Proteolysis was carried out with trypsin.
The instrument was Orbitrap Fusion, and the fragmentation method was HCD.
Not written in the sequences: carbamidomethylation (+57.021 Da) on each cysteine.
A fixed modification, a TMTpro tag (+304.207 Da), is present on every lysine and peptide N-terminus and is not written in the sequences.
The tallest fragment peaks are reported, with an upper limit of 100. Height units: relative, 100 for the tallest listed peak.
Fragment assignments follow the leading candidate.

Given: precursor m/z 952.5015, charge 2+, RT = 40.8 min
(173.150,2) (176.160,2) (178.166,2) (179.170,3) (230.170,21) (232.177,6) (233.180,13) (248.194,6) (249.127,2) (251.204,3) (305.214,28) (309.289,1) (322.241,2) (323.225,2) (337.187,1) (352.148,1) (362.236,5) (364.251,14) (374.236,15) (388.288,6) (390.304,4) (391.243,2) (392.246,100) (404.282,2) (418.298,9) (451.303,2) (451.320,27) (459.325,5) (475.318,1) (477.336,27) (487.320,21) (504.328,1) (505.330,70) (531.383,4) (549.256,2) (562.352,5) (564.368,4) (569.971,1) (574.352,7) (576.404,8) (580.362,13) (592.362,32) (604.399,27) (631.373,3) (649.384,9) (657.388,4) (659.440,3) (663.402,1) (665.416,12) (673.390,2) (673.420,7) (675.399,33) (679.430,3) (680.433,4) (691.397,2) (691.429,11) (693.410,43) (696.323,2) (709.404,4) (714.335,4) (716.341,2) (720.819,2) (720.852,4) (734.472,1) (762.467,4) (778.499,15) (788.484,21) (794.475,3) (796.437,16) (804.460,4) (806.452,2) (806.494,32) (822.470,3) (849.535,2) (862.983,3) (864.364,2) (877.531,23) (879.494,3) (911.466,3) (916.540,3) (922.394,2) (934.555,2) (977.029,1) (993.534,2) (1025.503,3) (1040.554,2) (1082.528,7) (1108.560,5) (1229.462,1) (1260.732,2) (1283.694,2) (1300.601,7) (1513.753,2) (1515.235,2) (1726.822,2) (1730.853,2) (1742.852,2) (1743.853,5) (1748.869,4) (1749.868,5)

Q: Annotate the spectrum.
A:
- y1 +K, 451.320
- y2 +E, 580.362
- y3 +E, 709.404
- y4 +S, 796.437
- y5 +D, 911.466
- y6 +N, 1025.503
- y7 +G, 1082.528
- y9 +SM, 1300.601
- b1 +S, 392.246
- b2 +L, 505.330
- b3 +V, 604.399
- b4 +S, 691.429
- b5 +M, 822.470
- b6 +G, 879.494
- b7 +N, 993.534
- b8 +D, 1108.560
- y2-H2O, 562.352
- y3-H2O, 691.397
- b2-H2O, 487.320
- b4-H2O, 673.420
- b5-H2O, 804.460
- a1, 364.251
- a2, 477.336
- a3, 576.404
- a5, 794.475
- intact tag, 305.214

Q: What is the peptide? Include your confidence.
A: SLVSMGNDSEEK (prob. 99%)

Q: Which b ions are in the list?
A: b1, b2, b3, b4, b5, b6, b7 and b8.

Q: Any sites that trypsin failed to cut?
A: Missed sites: 0.